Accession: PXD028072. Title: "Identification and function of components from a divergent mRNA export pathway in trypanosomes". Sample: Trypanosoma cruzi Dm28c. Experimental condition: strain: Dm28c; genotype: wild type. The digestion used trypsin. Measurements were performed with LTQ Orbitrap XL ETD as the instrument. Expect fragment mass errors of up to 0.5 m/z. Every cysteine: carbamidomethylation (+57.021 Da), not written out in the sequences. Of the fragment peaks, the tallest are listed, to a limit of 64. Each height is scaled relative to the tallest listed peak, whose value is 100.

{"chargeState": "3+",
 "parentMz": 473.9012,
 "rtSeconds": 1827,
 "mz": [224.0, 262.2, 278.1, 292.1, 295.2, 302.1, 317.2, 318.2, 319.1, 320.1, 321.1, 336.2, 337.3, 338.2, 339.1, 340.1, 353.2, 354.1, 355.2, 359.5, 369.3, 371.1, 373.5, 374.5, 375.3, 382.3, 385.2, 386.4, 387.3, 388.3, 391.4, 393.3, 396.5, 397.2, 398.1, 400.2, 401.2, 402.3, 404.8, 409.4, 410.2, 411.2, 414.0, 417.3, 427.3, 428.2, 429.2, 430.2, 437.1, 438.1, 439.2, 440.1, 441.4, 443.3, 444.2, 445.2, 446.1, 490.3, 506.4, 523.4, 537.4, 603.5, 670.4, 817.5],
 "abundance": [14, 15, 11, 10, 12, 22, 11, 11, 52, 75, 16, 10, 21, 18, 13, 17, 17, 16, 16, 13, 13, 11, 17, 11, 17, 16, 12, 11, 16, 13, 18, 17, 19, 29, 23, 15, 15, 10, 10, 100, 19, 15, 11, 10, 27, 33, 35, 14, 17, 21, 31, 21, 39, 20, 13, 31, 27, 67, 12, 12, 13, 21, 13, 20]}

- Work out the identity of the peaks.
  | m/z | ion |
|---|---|
| 375.3 | y3 +EAR |
| 490.3 | y4 +D |
| 603.5 | y5 +L |
| 385.2 | b3 +VRE |
| 817.5 | b7 |
| 409.4 | b7++ |
| 523.4 | b9++ +LD |

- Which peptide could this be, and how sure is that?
  VRETMEALDEAR
Match confidence: 99%

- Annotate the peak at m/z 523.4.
  m/z 523.4 is assigned as b9++, that is, the first 9 residues (VRETMEALD), charge 2+.

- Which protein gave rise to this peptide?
  Flagellar attachment zone protein 1 conserved domain-containing protein (C3747_95g109, A0A2V2WHL2), residues 120 to 131 (shared; other genes: 3).